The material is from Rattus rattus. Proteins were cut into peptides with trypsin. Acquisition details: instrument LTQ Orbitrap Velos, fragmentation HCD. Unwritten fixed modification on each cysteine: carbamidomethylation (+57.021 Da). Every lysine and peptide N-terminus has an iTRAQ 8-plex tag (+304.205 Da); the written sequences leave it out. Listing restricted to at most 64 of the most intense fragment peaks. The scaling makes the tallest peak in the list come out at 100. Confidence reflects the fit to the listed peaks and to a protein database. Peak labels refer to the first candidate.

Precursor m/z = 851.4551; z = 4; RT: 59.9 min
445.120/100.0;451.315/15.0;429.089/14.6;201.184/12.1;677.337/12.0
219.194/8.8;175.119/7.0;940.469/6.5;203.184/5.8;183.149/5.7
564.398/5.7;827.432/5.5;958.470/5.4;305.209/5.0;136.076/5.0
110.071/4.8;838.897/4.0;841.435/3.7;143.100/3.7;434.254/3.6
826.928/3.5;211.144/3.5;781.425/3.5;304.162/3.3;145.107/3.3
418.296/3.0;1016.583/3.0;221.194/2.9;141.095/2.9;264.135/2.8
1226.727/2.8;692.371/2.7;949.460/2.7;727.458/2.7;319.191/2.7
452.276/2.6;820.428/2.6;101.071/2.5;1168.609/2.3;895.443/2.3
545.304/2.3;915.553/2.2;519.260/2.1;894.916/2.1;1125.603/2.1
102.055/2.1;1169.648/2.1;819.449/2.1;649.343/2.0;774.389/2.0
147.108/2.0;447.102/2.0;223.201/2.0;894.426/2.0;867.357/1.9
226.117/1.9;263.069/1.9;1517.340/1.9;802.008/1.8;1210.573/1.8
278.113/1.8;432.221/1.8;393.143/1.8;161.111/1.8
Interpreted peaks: 451.315 [y1], 677.337 [b3], 940.469 [b6-H2O], 564.398 [y2], 958.470 [b6], 305.209 [whole tag], 136.076 [immonium Y], 434.254 [b1], 1016.583 [y6], 1226.727 [y8], 727.458 [y3], 1168.609 [b8], 915.553 [y5], 102.055 [immonium E], 649.343 [a3], 774.389 [b4], 393.143 [internal-DYN]
Assignment: ENEPPSPLVSGIIDYNM(ox)PLTSTYLK
ID confidence: probable
Molecular formula: C139[13C]14H244N34[15N]2O48S
Explained intensity: 23%
Bonds covered: 11 of 24
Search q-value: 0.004
From protein: Nucleolar protein 4-like (Nol4l, A0ABK0LMK3)
Measured neutral mass: 3401.791 Da
Order not shown by the fragments: N2-E3, P5-S6, P7-L8, V9-M17, P18-L19, S21-T22